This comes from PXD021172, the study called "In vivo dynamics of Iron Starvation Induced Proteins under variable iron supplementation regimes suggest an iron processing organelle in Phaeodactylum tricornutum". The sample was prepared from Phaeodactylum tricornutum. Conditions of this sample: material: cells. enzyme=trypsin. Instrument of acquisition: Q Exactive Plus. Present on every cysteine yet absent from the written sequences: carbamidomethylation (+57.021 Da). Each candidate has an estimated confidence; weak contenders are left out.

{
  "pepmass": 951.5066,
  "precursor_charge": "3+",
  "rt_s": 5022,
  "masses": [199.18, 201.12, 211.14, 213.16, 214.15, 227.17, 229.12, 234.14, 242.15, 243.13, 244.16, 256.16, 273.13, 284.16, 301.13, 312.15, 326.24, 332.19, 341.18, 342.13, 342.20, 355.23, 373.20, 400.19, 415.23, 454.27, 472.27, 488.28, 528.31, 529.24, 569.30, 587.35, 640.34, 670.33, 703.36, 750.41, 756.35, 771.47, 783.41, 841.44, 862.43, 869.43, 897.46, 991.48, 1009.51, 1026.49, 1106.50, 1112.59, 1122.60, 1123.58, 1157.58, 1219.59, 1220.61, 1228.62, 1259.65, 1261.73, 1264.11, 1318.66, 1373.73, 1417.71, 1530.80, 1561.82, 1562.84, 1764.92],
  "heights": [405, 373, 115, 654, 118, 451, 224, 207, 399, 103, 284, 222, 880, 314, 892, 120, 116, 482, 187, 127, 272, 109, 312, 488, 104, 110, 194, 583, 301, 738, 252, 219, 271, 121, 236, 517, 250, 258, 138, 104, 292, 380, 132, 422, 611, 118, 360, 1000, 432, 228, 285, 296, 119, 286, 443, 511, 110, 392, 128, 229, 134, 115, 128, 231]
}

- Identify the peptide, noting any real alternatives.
  LVLAAAFWTN(deam)PHLVVLDEPTNFLDR
Match probability: 90%

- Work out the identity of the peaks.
  213.16 b2
326.24 b3
862.43 y7
991.48 y8
1106.50 y9
1157.58 y19²⁺
1219.59 y10
1228.62 y21²⁺
1264.11 y22²⁺
1318.66 y11
1417.71 y12
1530.80 y13
1764.92 y15

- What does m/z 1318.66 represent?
  The peak at m/z 1318.66 is assigned to y11, which represents the last 11 residues (VLDEPTNFLDR), charge 1+.

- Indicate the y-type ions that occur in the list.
  y7, y8, y9, y10, y11, y12, y13, y15, y19, y21 and y22.

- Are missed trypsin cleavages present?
  No site was missed.

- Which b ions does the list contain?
  b2 and b3.